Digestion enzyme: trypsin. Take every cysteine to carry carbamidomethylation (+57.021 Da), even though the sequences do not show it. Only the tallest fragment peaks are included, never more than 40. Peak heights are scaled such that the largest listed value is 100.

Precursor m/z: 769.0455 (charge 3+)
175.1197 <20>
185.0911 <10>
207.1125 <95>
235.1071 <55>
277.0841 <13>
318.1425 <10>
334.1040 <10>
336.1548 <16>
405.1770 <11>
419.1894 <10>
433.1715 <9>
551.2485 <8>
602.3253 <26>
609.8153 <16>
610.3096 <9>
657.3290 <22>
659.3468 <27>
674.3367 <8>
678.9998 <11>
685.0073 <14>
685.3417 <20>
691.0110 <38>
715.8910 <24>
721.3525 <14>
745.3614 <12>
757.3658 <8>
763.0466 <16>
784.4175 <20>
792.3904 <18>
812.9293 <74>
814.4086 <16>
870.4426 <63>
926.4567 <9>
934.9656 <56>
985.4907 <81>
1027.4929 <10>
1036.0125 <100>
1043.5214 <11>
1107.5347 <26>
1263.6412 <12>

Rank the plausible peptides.
AYTTEDGHIVTFRPDLNAER
Estimated probability: 0.99

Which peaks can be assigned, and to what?
mz,ion
175.1197,y1
207.1125,a2
235.1071,b2
318.1425,b3-H2O
336.1548,b3
419.1894,b4-H2O
602.3253,y5
609.8153,y10++
657.3290,y17+++
659.3468,y11++
691.0110,y18+++
715.8910,y12++
745.3614,y19+++
763.0466,precursor-H2O+++
784.4175,y13++
812.9293,y14++
814.4086,y7
870.4426,y15++
926.4567,y16-NH3++
934.9656,y16++
985.4907,y17++
1027.4929,y18-NH3++
1036.0125,y18++